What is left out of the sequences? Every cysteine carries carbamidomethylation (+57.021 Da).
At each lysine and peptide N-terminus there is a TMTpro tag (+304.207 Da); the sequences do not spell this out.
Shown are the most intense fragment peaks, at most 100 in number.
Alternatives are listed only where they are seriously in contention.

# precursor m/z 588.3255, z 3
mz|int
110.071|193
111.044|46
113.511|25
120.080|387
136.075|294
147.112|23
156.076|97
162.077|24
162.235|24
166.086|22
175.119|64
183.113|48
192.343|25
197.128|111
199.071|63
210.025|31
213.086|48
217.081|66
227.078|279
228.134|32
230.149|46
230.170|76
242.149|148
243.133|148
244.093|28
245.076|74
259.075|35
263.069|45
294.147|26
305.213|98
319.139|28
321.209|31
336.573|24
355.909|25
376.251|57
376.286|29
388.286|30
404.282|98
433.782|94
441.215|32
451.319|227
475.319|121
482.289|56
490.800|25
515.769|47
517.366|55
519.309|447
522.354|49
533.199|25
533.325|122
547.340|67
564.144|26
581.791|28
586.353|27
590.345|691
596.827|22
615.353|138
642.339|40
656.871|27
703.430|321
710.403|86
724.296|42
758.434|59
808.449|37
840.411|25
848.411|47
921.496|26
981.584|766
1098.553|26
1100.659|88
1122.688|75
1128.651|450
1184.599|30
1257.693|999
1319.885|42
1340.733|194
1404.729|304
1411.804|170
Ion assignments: 1257.693: b5, 981.584: b3, 1128.651: b4, 120.080: immonium F, 1404.729: b6, 1340.733: b6-CH4SO, 243.133: y2-NH3, 242.149: y2-H2O, 305.213: whole tag, 433.782: b2 2+, 1100.659: a4, 482.289: b3-H2O 2+
Possible sequences:
#1 KEDFEM[Oxidation]VQI: 70%
Neutral mass: 1761.955 Da

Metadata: Protein cleavage by trypsin. MS used: Orbitrap Exploris 480. Peaks come from MaxQuant's processed lists, in which most multiply charged fragments are given as 1+.